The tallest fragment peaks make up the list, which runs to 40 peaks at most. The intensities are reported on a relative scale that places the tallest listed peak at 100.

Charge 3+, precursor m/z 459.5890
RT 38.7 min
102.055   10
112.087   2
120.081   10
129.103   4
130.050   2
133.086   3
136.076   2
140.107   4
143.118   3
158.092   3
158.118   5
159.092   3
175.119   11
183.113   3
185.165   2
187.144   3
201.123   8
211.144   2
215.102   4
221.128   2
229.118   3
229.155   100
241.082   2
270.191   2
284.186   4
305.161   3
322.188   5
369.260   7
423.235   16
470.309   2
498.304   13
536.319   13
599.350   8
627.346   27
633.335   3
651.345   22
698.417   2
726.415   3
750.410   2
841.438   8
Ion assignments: 175.12 y1 +R | 322.19 y2 +F | 423.24 y3 +T | 536.32 y4 +L | 651.35 y5 +D | 750.41 y6 +V | 270.19 b2 +RL | 369.26 b3 +V | 498.30 b4 +E | 627.35 b5 +E | 726.42 b6 +V | 841.44 b7 +D | 158.09 y1-NH3 | 305.16 y2-NH3 | 633.34 y5-H2O | 470.31 a4 | 599.35 a5 | 698.42 a6 | 201.12 int(VE-CO) | 215.10 int(VD) | 229.12 int(VE) | 102.06 immonium E | 112.09 immonium R-NH3 | 120.08 immonium F
Sequence: RLVEEVDLTFR, 99%
Modified residues: none | Intensity explained: 57% | Protein match: Serine/threonine protein kinase (MXAN_7371, Q1CVU5) | Position in protein: 75-85 | Organism: Myxococcus xanthus | Measured neutral mass: 1375.745 Da

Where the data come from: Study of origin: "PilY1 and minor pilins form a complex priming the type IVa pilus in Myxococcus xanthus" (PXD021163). Organism: Myxococcus xanthus DK 1622. Sample details: strain: DK1622 derivative. Digestion was done with trypsin. Data acquired on Q Exactive.